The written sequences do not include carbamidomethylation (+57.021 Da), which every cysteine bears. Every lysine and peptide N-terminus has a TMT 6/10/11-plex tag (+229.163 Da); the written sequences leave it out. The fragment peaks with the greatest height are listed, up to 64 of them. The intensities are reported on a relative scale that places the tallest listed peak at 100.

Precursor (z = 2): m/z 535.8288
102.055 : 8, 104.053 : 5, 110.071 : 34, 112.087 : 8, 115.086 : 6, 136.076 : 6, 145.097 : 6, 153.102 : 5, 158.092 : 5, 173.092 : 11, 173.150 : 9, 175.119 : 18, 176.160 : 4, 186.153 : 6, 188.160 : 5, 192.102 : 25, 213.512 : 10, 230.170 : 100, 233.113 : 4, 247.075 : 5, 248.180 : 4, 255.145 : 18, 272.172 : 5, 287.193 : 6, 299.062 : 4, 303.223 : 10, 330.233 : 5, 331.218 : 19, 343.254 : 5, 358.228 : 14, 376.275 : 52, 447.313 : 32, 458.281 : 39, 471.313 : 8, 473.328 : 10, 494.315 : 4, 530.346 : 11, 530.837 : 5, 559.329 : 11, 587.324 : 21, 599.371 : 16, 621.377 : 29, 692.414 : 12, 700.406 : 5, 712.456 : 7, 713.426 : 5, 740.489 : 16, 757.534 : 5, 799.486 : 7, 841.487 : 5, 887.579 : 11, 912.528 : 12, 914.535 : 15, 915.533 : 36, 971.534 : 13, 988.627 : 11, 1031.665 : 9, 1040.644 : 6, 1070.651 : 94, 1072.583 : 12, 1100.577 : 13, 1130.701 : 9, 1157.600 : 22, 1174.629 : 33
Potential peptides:
  QLQLSPR	90%
Modifications: only the fixed ones
Molecular formula: C44[13C]4H84N13[15N]O13
Calculated mass: 1069.6447 Da
Precursor error: -1.5 ppm
Stretches of unproven order: none
Peak labels: 112.087 (immonium R-NH3); 158.092 (y1-NH3); 175.119 (y1); 230.170 (tag ion); 255.145 (y2-NH3); 272.172 (y2); 330.233 (a1); 358.228 (b1); 471.313 (b2); 599.371 (b3); 712.456 (b4); 713.426 (y6); 799.486 (b5); 1070.651 (p)

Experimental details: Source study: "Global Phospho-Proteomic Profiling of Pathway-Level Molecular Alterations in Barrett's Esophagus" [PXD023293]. The sample was taken from Homo sapiens. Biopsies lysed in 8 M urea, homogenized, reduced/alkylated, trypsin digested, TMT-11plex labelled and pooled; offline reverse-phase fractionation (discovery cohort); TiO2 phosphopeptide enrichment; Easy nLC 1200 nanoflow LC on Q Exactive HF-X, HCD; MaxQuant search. Experimental condition: material: esophageal biopsy; multiplexed: Barrett's esophagus, paired adjacent normal and non-Barrett's control biopsies. Protease used: trypsin. Acquired on Q Exactive HF-X. Fragment peaks have been charge-reduced to 1+ wherever their charge could be determined.